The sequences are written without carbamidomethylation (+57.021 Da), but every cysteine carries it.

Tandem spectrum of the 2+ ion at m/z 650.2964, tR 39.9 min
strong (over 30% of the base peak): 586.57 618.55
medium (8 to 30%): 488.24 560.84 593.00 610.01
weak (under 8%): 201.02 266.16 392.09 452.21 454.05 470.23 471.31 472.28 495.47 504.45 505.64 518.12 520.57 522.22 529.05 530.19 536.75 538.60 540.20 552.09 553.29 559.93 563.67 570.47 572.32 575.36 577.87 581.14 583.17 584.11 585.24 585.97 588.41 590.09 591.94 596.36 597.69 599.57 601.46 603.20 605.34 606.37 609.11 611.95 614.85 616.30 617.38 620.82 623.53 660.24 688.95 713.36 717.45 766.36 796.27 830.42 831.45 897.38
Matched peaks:
470.23: y4
593.00: y10^2
504.45: b4
830.42: b7
471.31: y4+i
505.64: b4+i
831.45: b7+i
Rank 1: DIM(ox)KRGLGM(ox)SC
Confidence in the match: good
Calculated monoisotopic mass: 1298.5781 Da; Precursor error: +0.1 ppm; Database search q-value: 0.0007; Protein match: 6-phosphogluconate dehydrogenase, decarboxylating (SPBC660.16, P78812); Residues: 206-216; Species: Schizosaccharomyces pombe; Observed mass: 1298.578 Da; Order not fixed by the main ion series: I2-K4, R5-L7, G8-C11

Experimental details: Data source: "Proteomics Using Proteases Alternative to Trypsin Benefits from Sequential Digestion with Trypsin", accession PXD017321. Species sampled: Schizosaccharomyces pombe OY26. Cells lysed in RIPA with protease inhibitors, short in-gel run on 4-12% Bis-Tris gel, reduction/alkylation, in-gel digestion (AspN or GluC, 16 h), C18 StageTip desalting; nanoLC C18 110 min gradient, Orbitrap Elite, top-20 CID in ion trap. Experimental condition: strain: oy26; material: whole cell lysate; extract: in-gel digest with AspN. The digestion used Asp-N. Setup: LTQ Orbitrap Elite, CID. Expect fragment mass errors of up to 0.5 m/z.